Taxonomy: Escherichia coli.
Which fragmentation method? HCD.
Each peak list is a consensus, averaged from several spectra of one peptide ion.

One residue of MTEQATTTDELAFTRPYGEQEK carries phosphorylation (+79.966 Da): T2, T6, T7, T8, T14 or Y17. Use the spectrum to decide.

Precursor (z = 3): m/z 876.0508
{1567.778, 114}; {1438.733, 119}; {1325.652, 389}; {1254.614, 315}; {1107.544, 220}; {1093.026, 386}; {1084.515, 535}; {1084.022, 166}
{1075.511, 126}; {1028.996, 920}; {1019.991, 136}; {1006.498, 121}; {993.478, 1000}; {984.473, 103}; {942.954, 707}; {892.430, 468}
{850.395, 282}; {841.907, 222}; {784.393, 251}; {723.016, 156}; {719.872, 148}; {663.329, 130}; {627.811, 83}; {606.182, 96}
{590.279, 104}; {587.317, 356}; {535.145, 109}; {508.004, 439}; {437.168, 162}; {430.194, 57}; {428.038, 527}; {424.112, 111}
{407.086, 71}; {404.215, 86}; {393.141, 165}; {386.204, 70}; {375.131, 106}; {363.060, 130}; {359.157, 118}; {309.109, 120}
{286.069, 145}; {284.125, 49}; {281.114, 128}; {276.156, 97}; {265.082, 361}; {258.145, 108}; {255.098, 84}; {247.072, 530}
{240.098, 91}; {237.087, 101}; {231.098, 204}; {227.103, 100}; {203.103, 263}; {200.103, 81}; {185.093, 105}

The modification must be on T2, not on T6, to fit y17++ at 993.478, y18++ at 1028.996 and y19++ at 1093.026. Evidence: y16++ at 942.954, y17++ at 993.478 and y18++ at 1028.996. Fits T2. Does not fit T7. Fits T2, not T8: y16++ at 942.954, y17++ at 993.478 and y18++ at 1028.996. T2 bears the modification, and the peptide is MT(+79.97)EQATTTDELAFTRPYGEQEK.

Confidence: near certain, 98%
Assigned peaks: 185.093: internal TT-H2O; 200.103: internal QA; 203.103: internal TT; 258.145: y2-H2O+; 276.156: y2+; 386.204: y3-H2O+; 404.215: y3+; 430.194: internal EQAT; 590.279: y5+; 627.811: y10++; 663.329: y11++; 719.872: y12++; 784.393: y13++; 841.907: y14++; 850.395: y7+; 892.430: y15++; 942.954: y16++; 984.473: y17-H2O++; 993.478: y17++; 1006.498: y8+; 1019.991: y18-H2O++; 1028.996: y18++; 1084.022: y19-H2O++; 1084.515: y19-NH3++; 1093.026: y19++; 1107.544: y9+; 1254.614: y10+; 1325.652: y11+; 1438.733: y12+; 1567.778: y13+